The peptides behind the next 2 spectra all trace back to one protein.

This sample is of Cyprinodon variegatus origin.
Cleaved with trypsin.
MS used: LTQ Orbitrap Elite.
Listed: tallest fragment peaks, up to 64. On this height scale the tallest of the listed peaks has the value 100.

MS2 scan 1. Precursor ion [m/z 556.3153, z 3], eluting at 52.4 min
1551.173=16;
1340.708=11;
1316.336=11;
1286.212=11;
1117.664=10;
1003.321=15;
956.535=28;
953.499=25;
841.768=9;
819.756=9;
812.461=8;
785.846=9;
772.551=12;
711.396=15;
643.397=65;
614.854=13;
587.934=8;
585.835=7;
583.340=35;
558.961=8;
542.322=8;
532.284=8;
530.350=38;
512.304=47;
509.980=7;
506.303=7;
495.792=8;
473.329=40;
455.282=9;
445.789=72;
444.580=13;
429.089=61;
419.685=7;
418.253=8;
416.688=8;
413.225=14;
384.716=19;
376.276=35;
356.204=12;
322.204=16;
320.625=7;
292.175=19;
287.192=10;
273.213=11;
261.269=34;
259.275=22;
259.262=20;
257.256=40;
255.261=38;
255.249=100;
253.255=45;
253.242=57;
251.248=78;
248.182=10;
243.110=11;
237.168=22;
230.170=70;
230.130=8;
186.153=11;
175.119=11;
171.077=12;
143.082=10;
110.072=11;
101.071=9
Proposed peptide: [+229.1629]-GPAGAQGGAGAP[+15.9949]GPK[+229.1629], probable, 90%
Fragment ions: 101.071 is imm(Q); 230.170 is intact tag; 237.168 is y2++; 243.110 is int(QGG); 287.192 is b1+; 322.204 is y4++; 376.276 is y1+; 455.282 is b3+; 473.329 is y2+; 512.304 is b4+; 530.350 is y3+; 583.340 is b5+; 643.397 is y4+; 711.396 is b6+; 953.499 is b10+; 956.535 is y9+

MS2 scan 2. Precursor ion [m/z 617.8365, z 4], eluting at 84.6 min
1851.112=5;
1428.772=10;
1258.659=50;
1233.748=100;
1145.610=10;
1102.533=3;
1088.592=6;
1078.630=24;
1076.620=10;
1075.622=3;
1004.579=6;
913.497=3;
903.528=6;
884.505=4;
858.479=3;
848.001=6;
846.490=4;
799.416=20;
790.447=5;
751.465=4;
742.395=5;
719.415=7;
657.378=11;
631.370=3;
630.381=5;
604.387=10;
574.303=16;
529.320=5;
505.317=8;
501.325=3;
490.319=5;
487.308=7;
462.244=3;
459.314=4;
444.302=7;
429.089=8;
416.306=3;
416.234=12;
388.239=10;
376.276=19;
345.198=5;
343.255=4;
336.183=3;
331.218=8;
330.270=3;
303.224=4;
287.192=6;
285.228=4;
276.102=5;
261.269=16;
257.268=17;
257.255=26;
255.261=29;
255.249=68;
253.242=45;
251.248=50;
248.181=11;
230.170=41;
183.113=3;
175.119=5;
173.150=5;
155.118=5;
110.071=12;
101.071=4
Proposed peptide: [+229.1629]-GETGPAGLQGLP[+15.9949]GPSGEEGK[+229.1629]R, probable, 90%
Fragment ions: 101.071 is imm(Q); 175.119 is y1+; 230.170 is intact tag; 287.192 is b1+; 388.239 is a2+; 416.234 is b2+; 574.303 is b4+; 742.395 is b6+; 799.416 is b7+; 1088.592 is y8+; 1145.610 is y9+; 1258.659 is y10+; 1428.772 is y12+

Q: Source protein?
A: Collagen, type I, alpha 1b (A0A3Q2E2Q0).

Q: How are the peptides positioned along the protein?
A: GPAGAQGGAGAPGPK (344-358), GETGPAGLQGLPGPSGEEGKR (378-398).

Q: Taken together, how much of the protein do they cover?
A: A total of 36 of 1328 residues (3%).